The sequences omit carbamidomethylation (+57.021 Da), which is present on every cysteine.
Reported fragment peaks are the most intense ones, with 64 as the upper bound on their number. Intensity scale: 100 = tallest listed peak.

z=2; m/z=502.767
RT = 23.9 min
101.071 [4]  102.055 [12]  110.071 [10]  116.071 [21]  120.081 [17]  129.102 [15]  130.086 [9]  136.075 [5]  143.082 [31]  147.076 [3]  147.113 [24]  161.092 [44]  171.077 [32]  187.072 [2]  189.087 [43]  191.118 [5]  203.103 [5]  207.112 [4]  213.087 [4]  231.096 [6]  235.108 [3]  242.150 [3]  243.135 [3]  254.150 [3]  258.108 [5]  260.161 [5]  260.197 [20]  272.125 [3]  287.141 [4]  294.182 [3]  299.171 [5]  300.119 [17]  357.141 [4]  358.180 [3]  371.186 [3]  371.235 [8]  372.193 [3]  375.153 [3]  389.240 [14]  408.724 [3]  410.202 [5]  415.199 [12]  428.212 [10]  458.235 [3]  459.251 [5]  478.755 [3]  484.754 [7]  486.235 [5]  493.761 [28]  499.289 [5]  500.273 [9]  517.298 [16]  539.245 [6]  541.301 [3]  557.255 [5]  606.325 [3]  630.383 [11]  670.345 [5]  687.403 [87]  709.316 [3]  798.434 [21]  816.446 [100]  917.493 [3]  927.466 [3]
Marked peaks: 147.113: y1 +K; 260.197: y2 +L; 389.240: y3 +E; 517.298: y4 +Q; 630.383: y5 +L; 687.403: y6 +G; 816.446: y7 +E; 408.724: y7 2+; 917.493: y8 +T; 459.251: y8 2+; 189.087: b2 +ST; 375.153: b4 +EG; 129.102: y1-H2O; 130.086: y1-NH3; 371.235: y3-H2O; 499.289: y4-H2O; 500.273: y4-NH3; 798.434: y7-H2O; 171.077: b2-H2O; 300.119: b3-H2O; 357.141: b4-H2O; 161.092: a2; 493.761: parent-H2O 2+; 187.072: int EG; 203.103: int TE-CO; 213.087: int TE-H2O; 231.096: int TE; 242.150: int LQ; 243.135: int EL; 258.108: int QE; 299.171: int GLQ; 428.212: int EGLQ; 101.071: immonium Q; 102.055: immonium E
Proposed peptides: {"STEGLQELK": "very strong"}
Modified residues: none
Formula: C42H73N11O17
Share of listed intensity explained: 76%
Backbone bonds with an ion: 8 of 8
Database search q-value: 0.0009
Precursor neutral mass: 1003.519 Da
Cleavage: one end was not made by the enzyme
Order taken from the database: none

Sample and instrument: Sample conditions: run type: standard; material: synthetic tryptic peptide pool. Fragmentation: HCD; instrument: Orbitrap Fusion ETD. Source: synthetic peptides.